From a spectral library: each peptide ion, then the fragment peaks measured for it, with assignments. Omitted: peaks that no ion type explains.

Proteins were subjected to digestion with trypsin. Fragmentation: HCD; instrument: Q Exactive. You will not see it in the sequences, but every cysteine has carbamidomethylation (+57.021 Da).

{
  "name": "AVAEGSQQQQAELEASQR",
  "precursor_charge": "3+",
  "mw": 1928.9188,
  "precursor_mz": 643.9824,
  "peaks": [[101.07, 435, "imm Q"], [102.06, 179, "imm E"], [143.12, 1000, "a2"], [158.09, 293, "y1-NH3"], [171.11, 784, "b2"], [173.09, 78, "internal AE-CO"], [175.12, 284, "y1"], [201.09, 270, "internal AE"], [225.12, 84, "internal EL-H2O"], [240.10, 153, "internal AEG-H2O"], [242.15, 518, "b3"], [243.13, 81, "internal EL"], [257.12, 188, "internal QQ"], [258.11, 167, "internal AEG"], [303.18, 90, "y2"], [329.14, 73, "internal QAE"], [345.14, 157, "internal AEGS"], [371.19, 164, "b4"], [390.21, 288, "y3"], [416.18, 237, "internal EASQ"], [428.21, 241, "b5"], [461.25, 635, "y4"], [590.29, 900, "y5"], [626.28, 378, "b7-NH3"], [635.31, 289, "y11-H2O++"], [703.38, 800, "y6"], [771.36, 80, "b8"], [832.41, 779, "y7"], [899.43, 142, "b9"], [903.46, 806, "y8"], [1014.48, 73, "y9-NH3"], [1031.51, 307, "y9"], [1159.57, 148, "y10"]]
}
Match confidence: almost certain

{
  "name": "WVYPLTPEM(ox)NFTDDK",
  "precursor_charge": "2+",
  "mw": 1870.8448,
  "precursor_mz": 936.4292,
  "peaks": [[129.10, 95, "y1-H2O"], [130.09, 36, "y1-NH3"], [136.08, 164, "imm Y"], [147.11, 105, "y1"], [159.09, 311, "imm W"], [183.15, 144, "internal PL-CO"], [211.14, 205, "internal PL"], [215.14, 56, "internal LT"], [233.13, 57, "internal YP-CO"], [258.16, 917, "a2"], [261.12, 115, "internal YP"], [262.14, 59, "y2"], [286.16, 1000, "b2"], [294.18, 78, "internal PLT-H2O"], [312.19, 243, "internal PLT"], [374.21, 80, "internal YPL"], [449.22, 120, "b3"], [475.26, 130, "internal YPLT"], [478.22, 64, "y4"], [556.73, 99, "y9++"], [607.26, 95, "y10++"], [703.32, 112, "y12-H2O++"], [703.81, 54, "y12-NH3++"], [712.33, 227, "y12++"], [793.86, 272, "y13++"], [886.36, 55, "y7"], [1048.46, 330, "y9-CH4SO"], [1112.46, 790, "y9"], [1195.51, 35, "y10-H2O"], [1213.51, 307, "y10"], [1326.59, 127, "y11"], [1359.65, 299, "y12-CH4SO"], [1423.64, 569, "y12"], [1522.71, 61, "y13-CH4SO"], [1586.71, 133, "y13"]]
}
Match confidence: almost certain

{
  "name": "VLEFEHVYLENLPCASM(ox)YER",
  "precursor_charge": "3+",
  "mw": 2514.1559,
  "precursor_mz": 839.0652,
  "peaks": [[120.08, 664, "imm F"], [136.08, 665, "imm Y"], [175.12, 283, "y1"], [185.16, 262, "a2"], [213.16, 242, "b2"], [515.21, 520, "y8++"], [755.37, 134, "b6"], [854.45, 215, "b7"], [932.37, 131, "y7"], [949.44, 1000, "y15++"], [951.47, 182, "b16++"], [965.42, 546, "y8-CH4SO"], [1017.50, 189, "b8"], [1029.41, 868, "y8"], [1259.63, 182, "b10"], [1373.66, 252, "b11"]]
}
Match confidence: highly likely